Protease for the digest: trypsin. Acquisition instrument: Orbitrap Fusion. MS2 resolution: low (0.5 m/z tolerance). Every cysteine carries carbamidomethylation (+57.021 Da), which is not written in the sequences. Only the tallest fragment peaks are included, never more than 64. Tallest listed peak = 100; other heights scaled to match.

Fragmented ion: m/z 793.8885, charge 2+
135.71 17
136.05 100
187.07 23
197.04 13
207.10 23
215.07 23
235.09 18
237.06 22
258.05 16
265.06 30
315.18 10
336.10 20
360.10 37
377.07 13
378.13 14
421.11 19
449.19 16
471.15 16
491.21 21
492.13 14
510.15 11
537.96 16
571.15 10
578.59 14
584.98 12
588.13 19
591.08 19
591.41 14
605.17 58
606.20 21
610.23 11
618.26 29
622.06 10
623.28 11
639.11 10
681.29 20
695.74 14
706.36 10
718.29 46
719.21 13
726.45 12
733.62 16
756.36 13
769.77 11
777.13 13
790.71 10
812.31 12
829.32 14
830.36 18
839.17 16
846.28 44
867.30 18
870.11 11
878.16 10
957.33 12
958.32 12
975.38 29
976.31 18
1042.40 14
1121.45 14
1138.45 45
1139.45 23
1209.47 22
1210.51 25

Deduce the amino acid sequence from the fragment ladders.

At charge 2+, a precursor m/z of 793.8885 gives a neutral mass of 1585.762 Da.

y series, C-terminal end first, starting from the mass of water plus a proton (19.018):
y(n) 377.07: +358.05 = unidentified residues
y(n) 491.21: +114.14 = N
y(n) 605.17: +113.96 = N
y(n) 718.29: +113.12 = L/I
y(n) 846.28: +127.99 = K/Q
y(n) 975.38: +129.10 = E
y(n) 1138.45: +163.07 = Y
y(n) 1209.47: +71.02 = A
Going from the last y ion to the whole peptide (MH+): 377.30 = unidentified residues

b series from the N-terminal end, starting value H+ (1.007):
b2 215.07: +214.06 = a gap, perhaps D + V, or L/I + T
b3 378.13: +163.06 = Y
b4 449.19: +71.06 = A
b(n) 1210.51: +761.32 = unidentified residues
Step from the last b ion to MH+ less water: 358.25 = unidentified residues

These singly charged ions give only part of the sequence: [gap 214.06]YAYE(K/Q)LNN[gap 358.05]. Mass does not tell L from I, so L stands for either.

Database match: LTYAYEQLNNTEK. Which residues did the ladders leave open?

214.06: LT, 214.132 by calculation
358.05: TEK, 358.185 by calculation
Total: 1585.762 Da calculated, 1585.762 Da from the precursor.

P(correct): 99%
Fragment ions: Y immonium at 136.05; a(2) at 187.07; b(2)-H2O at 197.04; b(2) at 215.07; y(2)-H2O at 258.05; b(3)-H2O or y(6)^2 at 360.10; y(3) at 377.07; b(3) at 378.13; a(4) at 421.11; b(4) at 449.19; y(4) at 491.21; y(5) at 605.17; y(5)+i at 606.20; y(6) at 718.29; y(6)+i at 719.21; y(7)-NH3 at 829.32; y(7) at 846.28; y(8) at 975.38; y(8)+i at 976.31; y(9)-NH3 at 1121.45; y(9) at 1138.45; y(9)+i at 1139.45; y(10) at 1209.47; b(10) at 1210.51